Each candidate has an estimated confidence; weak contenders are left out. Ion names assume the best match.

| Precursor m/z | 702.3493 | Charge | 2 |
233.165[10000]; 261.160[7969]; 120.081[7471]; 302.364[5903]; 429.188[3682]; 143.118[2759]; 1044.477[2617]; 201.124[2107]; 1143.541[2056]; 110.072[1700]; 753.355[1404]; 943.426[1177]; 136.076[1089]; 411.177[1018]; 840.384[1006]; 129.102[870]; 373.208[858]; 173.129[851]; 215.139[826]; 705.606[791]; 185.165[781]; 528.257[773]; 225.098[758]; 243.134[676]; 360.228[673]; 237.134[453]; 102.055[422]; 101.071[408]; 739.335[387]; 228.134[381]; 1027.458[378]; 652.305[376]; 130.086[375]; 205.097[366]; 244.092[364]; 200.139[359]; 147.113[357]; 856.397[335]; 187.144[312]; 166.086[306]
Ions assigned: [(205.097, "y1 +W"), (429.188, "y3 +HS"), (528.257, "y4 +V"), (856.397, "y7 +NDV"), (943.426, "y8 +S"), (1044.477, "y9 +T"), (1143.541, "y10 +V"), (261.160, "b2 +FL"), (360.228, "b3 +V"), (411.177, "y3-H2O"), (233.165, "a2"), (173.129, "int VT-CO"), (201.124, "int VT"), (225.098, "int HS"), (237.134, "int VH"), (110.072, "immonium H"), (120.081, "immonium F")]
Hits:
#1 FLVTSNDVVHSW (99%)
Molecular formula: C65H94N16O19; Calculated monoisotopic mass: 1402.6881 Da; Mass error: -2.9 ppm; Bond coverage: 7 of 11; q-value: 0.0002; Observed mass: 1402.684 Da; Cleavage: one end was not made by the enzyme; Order not shown by the fragments: F1-L2, N6-V8, H10-S11

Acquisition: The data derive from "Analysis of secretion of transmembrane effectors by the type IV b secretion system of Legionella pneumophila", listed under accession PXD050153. The biological material was derived from Legionella pneumophila. The protease used was trypsin. Spectra from Q Exactive, fragmentation method HCD.